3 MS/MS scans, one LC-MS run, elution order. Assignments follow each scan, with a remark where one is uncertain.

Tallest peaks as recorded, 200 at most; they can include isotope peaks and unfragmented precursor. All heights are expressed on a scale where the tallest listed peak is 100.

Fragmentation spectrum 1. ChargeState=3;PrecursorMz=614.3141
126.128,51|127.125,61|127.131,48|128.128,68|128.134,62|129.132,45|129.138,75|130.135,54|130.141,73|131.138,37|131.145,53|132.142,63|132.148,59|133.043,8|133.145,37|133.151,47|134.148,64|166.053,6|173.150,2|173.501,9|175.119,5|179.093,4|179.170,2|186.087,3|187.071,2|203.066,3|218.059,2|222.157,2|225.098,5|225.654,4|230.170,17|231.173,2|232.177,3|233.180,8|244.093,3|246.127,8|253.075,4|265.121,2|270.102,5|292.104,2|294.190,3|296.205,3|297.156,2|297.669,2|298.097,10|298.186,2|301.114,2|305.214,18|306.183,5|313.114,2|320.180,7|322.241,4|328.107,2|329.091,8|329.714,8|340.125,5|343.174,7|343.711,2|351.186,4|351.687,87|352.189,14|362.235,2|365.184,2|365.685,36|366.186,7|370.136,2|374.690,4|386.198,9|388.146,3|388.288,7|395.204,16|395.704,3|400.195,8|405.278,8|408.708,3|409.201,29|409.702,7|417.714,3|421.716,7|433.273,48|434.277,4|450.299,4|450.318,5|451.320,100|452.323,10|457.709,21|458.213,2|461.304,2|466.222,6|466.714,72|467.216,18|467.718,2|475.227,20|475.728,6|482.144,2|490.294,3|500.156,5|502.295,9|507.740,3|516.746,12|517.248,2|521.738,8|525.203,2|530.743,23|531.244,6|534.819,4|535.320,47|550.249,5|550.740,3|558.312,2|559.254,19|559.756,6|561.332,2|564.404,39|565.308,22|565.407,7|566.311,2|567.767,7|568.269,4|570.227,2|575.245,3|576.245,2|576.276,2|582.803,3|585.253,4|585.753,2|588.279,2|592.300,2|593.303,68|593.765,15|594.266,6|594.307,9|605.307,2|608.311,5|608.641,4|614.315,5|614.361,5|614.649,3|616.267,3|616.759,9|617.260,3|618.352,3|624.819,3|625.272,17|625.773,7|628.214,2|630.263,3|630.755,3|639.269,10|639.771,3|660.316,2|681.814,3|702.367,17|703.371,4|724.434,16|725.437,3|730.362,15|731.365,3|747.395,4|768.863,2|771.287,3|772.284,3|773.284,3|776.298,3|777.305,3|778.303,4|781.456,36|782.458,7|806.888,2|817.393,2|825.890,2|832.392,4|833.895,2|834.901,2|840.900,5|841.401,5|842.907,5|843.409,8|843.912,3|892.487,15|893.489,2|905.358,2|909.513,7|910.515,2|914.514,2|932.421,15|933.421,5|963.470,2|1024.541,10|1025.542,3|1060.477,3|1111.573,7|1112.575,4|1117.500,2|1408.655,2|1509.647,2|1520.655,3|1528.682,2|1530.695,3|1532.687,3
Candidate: (tmtpro)-QC(cam)HSDQGC(cam)IK(tmtpro)
Conf.: 99%
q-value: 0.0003
Labelled peaks:
451.320 → y1
129.138 → reporter ion
130.141 → reporter ion
466.714 → b5^2
128.128 → reporter ion
593.303 → b2
134.148 → reporter ion
132.142 → reporter ion
128.134 → reporter ion
127.125 → reporter ion
132.148 → reporter ion
130.135 → reporter ion
131.145 → reporter ion
126.128 → reporter ion
127.131 → reporter ion
433.273 → b1
133.151 → reporter ion
129.132 → reporter ion
564.404 → y2
131.138 → reporter ion
133.145 → reporter ion
365.685 → b3^2
781.456 → y4
409.201 → b4^2
530.743 → b6^2
565.308 → a2
457.709 → b5-H2O^2
559.254 → b7^2
467.216 → b5^2 isotope
305.214 → intact tag
702.367 → a3
724.434 → y3
932.421 → b5
892.487 → y5-NH3
730.362 → b3
452.323 → y1 isotope
298.097 → internal C(cam)H
1024.541 → y6
639.269 → b8^2
594.307 → b2 isotope
405.278 → a1
400.195 → b4-H2O^2
133.043 → Imm-C(cam)
521.738 → b6-H2O^2
909.513 → y5
409.702 → b4^2 isotope
565.407 → y2 isotope
1111.573 → y7
782.458 → y4 isotope
366.186 → b3^2 isotope
559.756 → b7^2 isotope
531.244 → b6^2 isotope
550.249 → b7-H2O^2
933.421 → b5 isotope
614.315 → p^3
500.156 → internal C(cam)HSD
340.125 → internal HSD
270.102 → internal C(cam)H-CO
225.098 → internal HS
608.311 → p-H2O^3
608.641 → p-H2O^3 isotope
703.371 → a3 isotope
434.277 → b1 isotope
1112.575 → y7 isotope
388.146 → internal SDQG
630.263 → b8-H2O^2
725.437 → y3 isotope
244.093 → internal DQ
731.365 → b3 isotope
639.771 → b8^2 isotope
186.087 → internal QG
203.066 → internal SD
1025.542 → y6 isotope
624.819 → y8^2
550.740 → b7-NH3^2
1060.477 → b6
630.755 → b8-NH3^2
614.649 → p^3 isotope
817.393 → b4
301.114 → internal DQG
467.718 → b5^2 2nd isotope
910.515 → y5 isotope
566.311 → a2 isotope
893.489 → y5-NH3 isotope
576.276 → b2-NH3
1117.500 → b7
458.213 → b5-H2O^2 isotope
218.059 → internal GC(cam)
1408.655 → y9

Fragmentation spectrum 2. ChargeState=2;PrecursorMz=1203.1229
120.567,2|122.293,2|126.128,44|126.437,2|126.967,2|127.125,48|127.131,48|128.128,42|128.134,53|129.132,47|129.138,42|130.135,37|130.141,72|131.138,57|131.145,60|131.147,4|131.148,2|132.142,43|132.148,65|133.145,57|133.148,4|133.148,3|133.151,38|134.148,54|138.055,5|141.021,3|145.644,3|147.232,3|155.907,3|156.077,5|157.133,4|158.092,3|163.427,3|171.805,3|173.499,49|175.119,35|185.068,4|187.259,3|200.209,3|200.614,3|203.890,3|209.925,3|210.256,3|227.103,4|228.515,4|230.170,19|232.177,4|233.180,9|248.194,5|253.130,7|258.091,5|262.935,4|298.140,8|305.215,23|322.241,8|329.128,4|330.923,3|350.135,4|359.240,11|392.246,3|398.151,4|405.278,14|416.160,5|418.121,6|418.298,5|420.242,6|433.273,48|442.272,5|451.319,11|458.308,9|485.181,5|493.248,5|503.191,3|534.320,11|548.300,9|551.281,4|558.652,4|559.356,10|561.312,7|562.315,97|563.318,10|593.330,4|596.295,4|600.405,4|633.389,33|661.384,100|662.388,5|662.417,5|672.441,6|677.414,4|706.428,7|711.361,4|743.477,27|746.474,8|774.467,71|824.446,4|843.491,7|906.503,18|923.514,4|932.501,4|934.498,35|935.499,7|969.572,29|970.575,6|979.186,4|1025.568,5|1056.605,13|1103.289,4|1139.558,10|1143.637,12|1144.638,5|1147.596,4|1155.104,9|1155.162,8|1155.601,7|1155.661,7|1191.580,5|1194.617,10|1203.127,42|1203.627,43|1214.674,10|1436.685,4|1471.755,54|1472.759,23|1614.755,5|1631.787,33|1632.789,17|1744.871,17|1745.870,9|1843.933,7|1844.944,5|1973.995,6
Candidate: (tmtpro)-QEVIC(cam)PC(cam)ASSPEALTVAIR
Conf.: 99%
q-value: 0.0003
Labelled peaks:
661.384 → b3
562.315 → b2
130.141 → reporter ion
774.467 → b4
132.148 → reporter ion
131.145 → reporter ion
133.145 → reporter ion
131.138 → reporter ion
1471.755 → y14
134.148 → reporter ion
128.134 → reporter ion
127.125 → reporter ion
433.273 → b1
127.131 → reporter ion
129.132 → reporter ion
126.128 → reporter ion
132.142 → reporter ion
1203.627 → p^2 isotope
1203.127 → p^2
128.128 → reporter ion
129.138 → reporter ion
133.151 → reporter ion
130.135 → reporter ion
934.498 → b5
175.119 → y1
1631.787 → y15
633.389 → a3
969.572 → y9
743.477 → y7
305.215 → intact tag
1472.759 → y14 isotope
906.503 → a5
1632.789 → y15 isotope
1744.871 → y16
405.278 → a1
1056.605 → y10
1143.637 → y11
534.320 → a2
359.240 → y3
559.356 → y5
1194.617 → p-NH3^2
1214.674 → y12
563.318 → b2 isotope
1745.870 → y16 isotope
458.308 → y4
746.474 → a4
298.140 → internal PEA
935.499 → b5 isotope
1843.933 → y17
418.121 → internal C(cam)PC(cam)
970.575 → y9 isotope
672.441 → y6
1144.638 → y11 isotope
416.160 → internal PC(cam)AS
258.091 → internal C(cam)P
662.388 → b3 isotope
1191.580 → b7
1614.755 → y15-NH3
1844.944 → y17 isotope
1436.685 → b10
227.103 → internal PE
133.148 → reporter ion
329.128 → internal PC(cam)A
131.147 → reporter ion
503.191 → internal PC(cam)ASS
133.148 → reporter ion
158.092 → y1-NH3
131.148 → reporter ion

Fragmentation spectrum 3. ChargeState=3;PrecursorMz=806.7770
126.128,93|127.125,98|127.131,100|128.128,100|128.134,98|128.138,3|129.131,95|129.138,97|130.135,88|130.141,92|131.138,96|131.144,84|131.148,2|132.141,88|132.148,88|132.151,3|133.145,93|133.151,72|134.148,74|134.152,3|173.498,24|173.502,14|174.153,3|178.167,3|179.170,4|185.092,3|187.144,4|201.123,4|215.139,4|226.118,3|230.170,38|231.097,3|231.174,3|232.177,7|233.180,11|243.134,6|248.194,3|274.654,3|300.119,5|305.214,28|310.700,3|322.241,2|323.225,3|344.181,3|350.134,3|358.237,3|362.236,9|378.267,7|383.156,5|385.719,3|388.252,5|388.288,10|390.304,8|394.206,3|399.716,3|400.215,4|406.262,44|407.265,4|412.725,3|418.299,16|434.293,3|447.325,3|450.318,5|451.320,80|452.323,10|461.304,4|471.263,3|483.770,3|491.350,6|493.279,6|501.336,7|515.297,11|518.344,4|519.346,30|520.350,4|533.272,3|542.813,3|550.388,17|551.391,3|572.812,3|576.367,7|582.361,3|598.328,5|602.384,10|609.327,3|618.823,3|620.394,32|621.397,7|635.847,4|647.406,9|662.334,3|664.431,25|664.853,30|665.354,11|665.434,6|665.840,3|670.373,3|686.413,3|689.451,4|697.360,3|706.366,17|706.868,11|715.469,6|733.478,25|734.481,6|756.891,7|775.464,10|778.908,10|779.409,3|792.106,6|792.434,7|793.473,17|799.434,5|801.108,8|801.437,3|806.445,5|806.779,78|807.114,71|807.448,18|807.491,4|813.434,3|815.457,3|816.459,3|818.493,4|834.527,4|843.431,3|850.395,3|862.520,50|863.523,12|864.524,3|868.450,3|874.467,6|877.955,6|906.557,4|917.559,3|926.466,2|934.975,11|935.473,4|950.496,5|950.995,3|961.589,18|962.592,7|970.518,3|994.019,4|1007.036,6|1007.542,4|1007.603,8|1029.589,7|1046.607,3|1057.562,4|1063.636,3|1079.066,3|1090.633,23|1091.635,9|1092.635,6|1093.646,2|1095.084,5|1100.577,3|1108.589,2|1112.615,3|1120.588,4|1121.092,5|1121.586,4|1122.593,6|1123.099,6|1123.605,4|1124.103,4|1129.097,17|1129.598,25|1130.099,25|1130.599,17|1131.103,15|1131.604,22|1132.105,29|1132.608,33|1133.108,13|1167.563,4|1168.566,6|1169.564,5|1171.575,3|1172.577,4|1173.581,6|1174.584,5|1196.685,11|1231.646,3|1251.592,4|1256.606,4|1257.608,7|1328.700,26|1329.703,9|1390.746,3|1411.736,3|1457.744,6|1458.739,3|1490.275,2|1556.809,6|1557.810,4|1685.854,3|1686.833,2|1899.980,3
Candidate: (tmtpro)-TILGAGC(cam)LSNLHDSSHK(tmtpro)
Conf.: 70%
Labelled peaks:
128.128 → reporter ion
127.131 → reporter ion
128.134 → reporter ion
127.125 → reporter ion
129.138 → reporter ion
131.138 → reporter ion
129.131 → reporter ion
126.128 → reporter ion
133.145 → reporter ion
130.141 → reporter ion
132.141 → reporter ion
130.135 → reporter ion
132.148 → reporter ion
131.144 → reporter ion
451.320 → y1
806.779 → p^3
134.148 → reporter ion
133.151 → reporter ion
807.114 → p^3 isotope
406.262 → b1
519.346 → b2
664.853 → y9^2
305.214 → intact tag
1328.700 → y9
1090.633 → b8
807.448 → p^3 2nd isotope
665.354 → y9^2 isotope
452.323 → y1 isotope
1329.703 → y9 isotope
1091.635 → b8 isotope
801.108 → p-NH3^3
378.267 → a1
501.336 → b2-H2O
491.350 → a2
1007.036 → y16^2
1092.635 → b8 2nd isotope
950.496 → y15^2
520.350 → b2 isotope
407.265 → b1 isotope
1007.542 → y16^2 isotope
689.451 → b4
132.151 → reporter ion
434.293 → y1-NH3
950.995 → y15^2 isotope
134.152 → reporter ion
801.437 → p-NH3^3 isotope
1899.980 → y15
128.138 → reporter ion
131.148 → reporter ion
1093.646 → b8 3rd isotope

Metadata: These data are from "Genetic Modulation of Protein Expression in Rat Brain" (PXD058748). Sample: Rattus norvegicus. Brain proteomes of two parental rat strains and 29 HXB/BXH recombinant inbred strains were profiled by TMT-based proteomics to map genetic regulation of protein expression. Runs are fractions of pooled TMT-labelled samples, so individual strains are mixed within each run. Cleavage enzyme: trypsin. Fragmentation was carried out by HCD, with Orbitrap Fusion as the instrument.